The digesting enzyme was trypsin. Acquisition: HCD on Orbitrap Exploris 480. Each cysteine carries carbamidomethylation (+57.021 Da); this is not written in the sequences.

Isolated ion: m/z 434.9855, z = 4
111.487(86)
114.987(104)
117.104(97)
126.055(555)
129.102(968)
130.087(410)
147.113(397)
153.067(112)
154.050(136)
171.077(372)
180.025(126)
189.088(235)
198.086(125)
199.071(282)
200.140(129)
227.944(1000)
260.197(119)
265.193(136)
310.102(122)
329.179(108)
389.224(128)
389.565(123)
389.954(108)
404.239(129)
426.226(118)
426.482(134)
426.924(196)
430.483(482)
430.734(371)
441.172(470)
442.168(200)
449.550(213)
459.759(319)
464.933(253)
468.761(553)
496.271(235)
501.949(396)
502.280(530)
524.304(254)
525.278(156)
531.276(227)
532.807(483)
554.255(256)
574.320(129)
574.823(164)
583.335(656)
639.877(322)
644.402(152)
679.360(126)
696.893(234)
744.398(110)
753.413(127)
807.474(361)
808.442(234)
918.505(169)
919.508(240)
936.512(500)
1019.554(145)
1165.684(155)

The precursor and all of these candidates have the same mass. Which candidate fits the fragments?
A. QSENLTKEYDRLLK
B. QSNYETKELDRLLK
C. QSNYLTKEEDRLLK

A. In terms of matched b and y ions, the counts are 15 for A, 4 for B and 4 for C.

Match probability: 0.99
Assigned peaks: y1-H2O = 129.102 | y1-NH3 = 130.087 | y1 = 147.113 | b2-H2O = 198.086 | b2-NH3 = 199.071 | y2 = 260.197 | y4++ = 265.193 | y9+++ = 389.224 | y6++ = 404.239 | y10+++ = 426.924 | p-H2O++++ = 430.483 | p-NH3++++ = 430.734 | b4-H2O = 441.172 | y7-H2O++ = 459.759 | y11+++ = 464.933 | y7++ = 468.761 | y8-NH3++ = 524.304 | y8++ = 532.807 | b5-H2O = 554.255 | y9-H2O++ = 574.320 | y9-NH3++ = 574.823 | y9++ = 583.335 | y10++ = 639.877 | y5 = 644.402 | y11++ = 696.893 | y6 = 807.474 | y7-H2O = 918.505 | y7 = 936.512